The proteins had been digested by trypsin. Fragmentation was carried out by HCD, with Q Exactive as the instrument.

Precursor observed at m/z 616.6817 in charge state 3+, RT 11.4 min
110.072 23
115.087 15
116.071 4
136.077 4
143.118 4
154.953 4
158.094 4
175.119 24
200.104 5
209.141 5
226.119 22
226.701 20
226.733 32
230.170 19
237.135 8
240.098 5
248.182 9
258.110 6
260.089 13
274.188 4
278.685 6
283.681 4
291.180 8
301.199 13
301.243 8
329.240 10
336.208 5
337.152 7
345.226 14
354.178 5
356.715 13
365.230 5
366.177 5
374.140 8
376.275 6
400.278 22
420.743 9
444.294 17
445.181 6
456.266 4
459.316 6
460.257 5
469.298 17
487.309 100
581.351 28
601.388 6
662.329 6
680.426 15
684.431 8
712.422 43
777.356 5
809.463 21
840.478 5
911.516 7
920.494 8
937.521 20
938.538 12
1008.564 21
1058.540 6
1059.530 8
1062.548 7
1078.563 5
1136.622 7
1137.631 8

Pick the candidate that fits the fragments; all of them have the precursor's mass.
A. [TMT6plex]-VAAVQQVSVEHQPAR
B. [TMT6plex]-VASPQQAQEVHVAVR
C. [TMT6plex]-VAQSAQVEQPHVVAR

Final answer: B, [TMT6plex]-VASPQQAQEVHVAVR.

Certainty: 90%
Annotated peaks:
- immonium H, 110.072
- y1-NH3, 158.094
- y1, 175.119
- int(QA), 200.104
- int(VH-CO), 209.141
- int(PQ), 226.119
- cleaved tag, 230.170
- int(VH), 237.135
- int(QE-H2O), 240.098
- int(QE), 258.110
- y2, 274.188
- y5²⁺, 291.180
- a1, 301.243
- b1, 329.240
- int(VHV), 336.208
- y3, 345.226
- int(PQQ), 354.178
- int(EVH), 366.177
- b2, 400.278
- y4, 444.294
- a3, 459.316
- y8-H2O²⁺, 460.257
- b3-H2O, 469.298
- b3, 487.309
- y5, 581.351
- y6, 680.426
- a5, 684.431
- b5, 712.422
- y7, 809.463
- b6, 840.478
- b7, 911.516
- y8-NH3, 920.494
- y8, 937.521
- y8+i, 938.538
- y9, 1008.564
- y10, 1136.622
- y10+i, 1137.631